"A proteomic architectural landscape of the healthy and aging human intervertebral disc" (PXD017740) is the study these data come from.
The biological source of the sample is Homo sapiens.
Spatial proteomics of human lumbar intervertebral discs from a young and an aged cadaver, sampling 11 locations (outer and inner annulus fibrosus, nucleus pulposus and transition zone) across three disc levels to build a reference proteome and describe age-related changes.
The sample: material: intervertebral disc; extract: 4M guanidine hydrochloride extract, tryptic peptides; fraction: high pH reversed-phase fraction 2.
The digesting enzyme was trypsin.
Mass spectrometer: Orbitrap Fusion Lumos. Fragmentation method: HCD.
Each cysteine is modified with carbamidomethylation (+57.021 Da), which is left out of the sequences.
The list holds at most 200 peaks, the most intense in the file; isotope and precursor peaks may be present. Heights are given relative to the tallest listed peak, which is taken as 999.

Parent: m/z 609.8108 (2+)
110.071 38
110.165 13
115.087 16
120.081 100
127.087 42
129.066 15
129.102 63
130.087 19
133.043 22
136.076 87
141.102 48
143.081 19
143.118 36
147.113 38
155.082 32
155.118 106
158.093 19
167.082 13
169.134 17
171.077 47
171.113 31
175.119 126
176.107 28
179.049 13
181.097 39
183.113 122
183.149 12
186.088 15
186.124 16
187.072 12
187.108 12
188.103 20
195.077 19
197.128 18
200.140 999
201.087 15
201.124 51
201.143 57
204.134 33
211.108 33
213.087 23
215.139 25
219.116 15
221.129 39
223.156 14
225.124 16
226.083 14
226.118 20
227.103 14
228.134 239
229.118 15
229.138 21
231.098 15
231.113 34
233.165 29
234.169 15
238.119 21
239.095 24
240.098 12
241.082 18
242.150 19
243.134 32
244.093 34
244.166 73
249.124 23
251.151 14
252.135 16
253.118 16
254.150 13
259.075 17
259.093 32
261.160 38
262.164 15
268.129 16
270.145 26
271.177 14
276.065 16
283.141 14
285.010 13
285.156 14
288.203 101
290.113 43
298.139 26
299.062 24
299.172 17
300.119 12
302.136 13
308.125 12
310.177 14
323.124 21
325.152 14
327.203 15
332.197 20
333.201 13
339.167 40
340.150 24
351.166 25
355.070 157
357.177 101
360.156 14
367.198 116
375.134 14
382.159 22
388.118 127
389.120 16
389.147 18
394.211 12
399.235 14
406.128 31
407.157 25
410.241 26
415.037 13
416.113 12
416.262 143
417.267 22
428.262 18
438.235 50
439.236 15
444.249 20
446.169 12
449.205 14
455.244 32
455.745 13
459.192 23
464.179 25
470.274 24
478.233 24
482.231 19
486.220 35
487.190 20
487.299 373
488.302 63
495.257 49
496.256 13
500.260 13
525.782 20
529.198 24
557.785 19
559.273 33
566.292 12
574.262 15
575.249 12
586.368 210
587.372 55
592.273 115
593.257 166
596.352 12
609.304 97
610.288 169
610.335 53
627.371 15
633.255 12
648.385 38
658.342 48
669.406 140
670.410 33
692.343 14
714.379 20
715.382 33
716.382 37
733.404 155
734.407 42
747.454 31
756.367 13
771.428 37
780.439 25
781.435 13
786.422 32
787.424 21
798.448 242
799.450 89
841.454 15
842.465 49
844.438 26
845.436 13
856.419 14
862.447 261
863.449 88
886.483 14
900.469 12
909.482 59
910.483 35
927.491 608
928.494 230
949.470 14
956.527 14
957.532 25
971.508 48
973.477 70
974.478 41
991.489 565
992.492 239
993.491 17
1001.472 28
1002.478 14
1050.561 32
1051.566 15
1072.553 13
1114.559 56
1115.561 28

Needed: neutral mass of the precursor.
Evaluating 2 × (m/z − 1.00728) gives 1217.607 Da.

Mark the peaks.
143.12: internal-VA-CO
158.09: y1-NH3
171.11: internal-VA
175.12: y1
200.14: a2
201.14: a2 isotope
211.11: b2-NH3
215.14: internal-IE-CO
225.12: internal-IE-H2O
228.13: b2
229.14: b2 isotope
231.10: internal-EE-CO
241.08: internal-EE-H2O
242.15: internal-QL
243.13: internal-IE
259.09: internal-EE
271.18: y2-NH3
288.20: y2
299.17: internal-VAQ
339.17: b3-H2O
340.15: b3-NH3
357.18: b3
388.12: internal-EEM(ox)-H2O
389.12: internal-EEM(ox)-H2O isotope
399.24: y3-NH3
406.13: internal-EEM(ox)
416.26: y3
417.27: y3 isotope
470.27: y4-NH3
486.22: b4
487.30: y4
488.30: y4 isotope
586.37: y5
587.37: y5 isotope
633.26: b5
669.41: y6-CH4SO
670.41: y6-CH4SO isotope
716.38: y6-NH3
733.40: y6
734.41: y6 isotope
798.45: y7-CH4SO
799.45: y7-CH4SO isotope
844.44: y7-H2O
845.44: y7-H2O isotope
862.45: y7
863.45: y7 isotope
927.49: y8-CH4SO
928.49: y8-CH4SO isotope
973.48: y8-H2O
974.48: y8-H2O isotope
991.49: y8
992.49: y8 isotope
993.49: y8 2nd isotope

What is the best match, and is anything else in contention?
NIEEM(ox)VAQLR, 99%